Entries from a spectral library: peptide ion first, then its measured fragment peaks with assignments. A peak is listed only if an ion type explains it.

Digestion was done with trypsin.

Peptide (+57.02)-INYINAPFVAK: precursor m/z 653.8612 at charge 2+
143.118|1.000 [a1]; 285.155|0.249 [b2]; 561.339|0.190 [y5]; 746.417|0.126 [y7]; 120.081|0.123 [immonium F]; 136.076|0.096 [immonium Y]; 129.102|0.089 [y1-H2O]; 448.220|0.084 [b3]
1022.566|0.072 [y9]; 171.113|0.070 [b1]; 147.113|0.065 [y1]; 632.372|0.058 [y6]; 218.150|0.055 [y2]; 245.128|0.055 [internal-PF]; 859.497|0.047 [y8]; 344.196|0.046 [internal-PFV]
201.123|0.044 [y2-NH3]; 200.139|0.036 [y2-H2O]; 257.160|0.023 [a2]; 130.086|0.022 [y1-NH3]; 1136.610|0.021 [y10]; 317.218|0.020 [y3]; 391.196|0.018 [internal-NYI]; 316.164|0.016 [internal-APF]
Est. probability: 0.90